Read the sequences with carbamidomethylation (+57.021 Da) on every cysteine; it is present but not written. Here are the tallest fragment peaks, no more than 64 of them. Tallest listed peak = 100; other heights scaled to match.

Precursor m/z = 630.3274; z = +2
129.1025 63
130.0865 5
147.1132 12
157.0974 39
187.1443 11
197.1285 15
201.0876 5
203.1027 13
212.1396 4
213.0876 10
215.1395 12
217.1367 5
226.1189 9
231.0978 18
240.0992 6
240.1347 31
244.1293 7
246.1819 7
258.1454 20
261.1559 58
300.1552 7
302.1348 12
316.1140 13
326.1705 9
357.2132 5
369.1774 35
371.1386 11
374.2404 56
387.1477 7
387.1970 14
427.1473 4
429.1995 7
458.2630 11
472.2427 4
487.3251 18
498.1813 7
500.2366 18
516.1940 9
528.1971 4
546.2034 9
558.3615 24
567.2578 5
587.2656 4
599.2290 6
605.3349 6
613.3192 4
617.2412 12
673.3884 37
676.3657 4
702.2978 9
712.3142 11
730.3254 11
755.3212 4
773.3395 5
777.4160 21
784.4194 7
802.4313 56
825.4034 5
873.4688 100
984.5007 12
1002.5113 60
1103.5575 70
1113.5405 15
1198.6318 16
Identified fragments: y1 +K = 147.1132; y2 +N = 261.1559; y3 +I = 374.2404; y4 +I = 487.3251; y5 +A = 558.3615; y6 +D = 673.3884; y7 +E = 802.4313; y8 +A = 873.4688; y9 +E = 1002.5113; y10 +T = 1103.5575; b1 +[Carbamyl]-L = 157.0974; b2 +T = 258.1454; b5 +EAE = 587.2656; b6 +D = 702.2978; b7 +A = 773.3395; b10 +IIN = 1113.5405; y1-NH3 = 130.0865; y2-NH3 = 244.1293; y3-NH3 = 357.2132; y7-H2O = 784.4194; y9-H2O = 984.5007; b2-H2O = 240.1347; b3-H2O = 369.1774; b7-H2O = 755.3212; a1 = 129.1025; internal EA = 201.0876; internal TE-CO = 203.1027; internal TE-H2O = 213.0876; internal TE = 231.0978; internal DAI = 300.1552; internal TEA = 302.1348; internal AED = 316.1140; internal EDAI = 429.1995
Rank 1: [Carbamyl]-LTEAEDAIINK, good, 90%
Modified residues: carbamylation on the N-terminus | Chemical formula: C53H90N14O21 | Theoretical neutral mass: 1258.6405 Da | Error: -0.2 ppm | Intensity explained: 75% | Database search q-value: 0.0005 | Measured neutral mass: 1258.640 Da

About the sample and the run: Organisms in this study: Spodoptera frugiperda and Trichoplusia ni. Experimental condition: strain: High Five; material: cells; extract: tryptic peptides, high pH reversed-phase prefractionated; method: MaxQuant Andromeda peak list, HCD FTMS. Proteins were proteolysed with trypsin. Charge deconvolution was applied to those fragments whose charge was readable.